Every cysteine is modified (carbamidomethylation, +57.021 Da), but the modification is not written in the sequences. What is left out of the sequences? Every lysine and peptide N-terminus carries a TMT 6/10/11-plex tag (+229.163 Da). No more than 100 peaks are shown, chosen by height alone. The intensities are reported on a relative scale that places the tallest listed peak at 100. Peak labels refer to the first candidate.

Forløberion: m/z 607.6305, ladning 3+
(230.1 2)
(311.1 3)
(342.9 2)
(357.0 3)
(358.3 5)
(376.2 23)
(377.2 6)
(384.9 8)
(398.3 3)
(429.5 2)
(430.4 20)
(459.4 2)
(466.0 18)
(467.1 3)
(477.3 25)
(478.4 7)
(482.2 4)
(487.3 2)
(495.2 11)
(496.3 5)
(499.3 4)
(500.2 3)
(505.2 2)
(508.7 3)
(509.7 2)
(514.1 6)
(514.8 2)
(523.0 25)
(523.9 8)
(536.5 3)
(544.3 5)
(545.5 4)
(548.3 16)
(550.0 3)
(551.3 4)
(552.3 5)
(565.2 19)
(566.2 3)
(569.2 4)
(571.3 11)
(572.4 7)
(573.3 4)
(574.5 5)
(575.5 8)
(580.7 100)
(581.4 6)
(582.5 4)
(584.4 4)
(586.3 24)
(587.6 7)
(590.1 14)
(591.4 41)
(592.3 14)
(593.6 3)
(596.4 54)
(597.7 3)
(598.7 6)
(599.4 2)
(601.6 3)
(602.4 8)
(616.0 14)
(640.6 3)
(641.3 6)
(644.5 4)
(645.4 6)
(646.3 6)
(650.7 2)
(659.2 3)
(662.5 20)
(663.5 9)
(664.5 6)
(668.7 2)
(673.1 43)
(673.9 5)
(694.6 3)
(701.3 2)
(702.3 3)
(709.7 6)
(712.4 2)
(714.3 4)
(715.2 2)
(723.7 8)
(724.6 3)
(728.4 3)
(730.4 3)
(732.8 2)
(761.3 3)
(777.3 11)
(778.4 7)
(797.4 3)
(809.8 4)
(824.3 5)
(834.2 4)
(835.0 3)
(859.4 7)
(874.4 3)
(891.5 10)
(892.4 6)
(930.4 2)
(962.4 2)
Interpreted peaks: 376.2 (y1) | 377.2 (y1 isotope) | 430.4 (b5++) | 466.0 (b6++) | 477.3 (y2) | 478.4 (y2 isotope) | 495.2 (b2) | 496.3 (b2 isotope) | 523.0 (b7++) | 552.3 (b3) | 571.3 (b8-H2O++) | 580.7 (b8++) | 591.4 (y3) | 592.3 (y3 isotope) | 616.0 (b9++) | 662.5 (y4) | 663.5 (y4 isotope) | 673.1 (b10++) | 777.3 (y5) | 778.4 (y5 isotope) | 859.4 (b5) | 891.5 (y6) | 892.4 (y6 isotope) | 930.4 (b6) | 962.4 (y7)
Proposed peptide: QHGCM[Oxidation]ANDANTK
Confidence: 0.99
PTMs: oxidation on M5; Elemental formula: C67[13C]8H123N21[15N]2O25S2; Theoretical neutral mass: 1819.8711 Da; Mass error: -0.8 ppm; Intensity explained: 52%; Backbone bonds with an ion: 9 of 11; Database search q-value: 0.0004

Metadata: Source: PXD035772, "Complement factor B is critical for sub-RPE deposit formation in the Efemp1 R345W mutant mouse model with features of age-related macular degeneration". Derived from Mus musculus. Digestion: trypsin. MS instrument: Orbitrap Fusion Lumos | fragmentation: CID. Expect fragment mass errors of up to 0.5 m/z.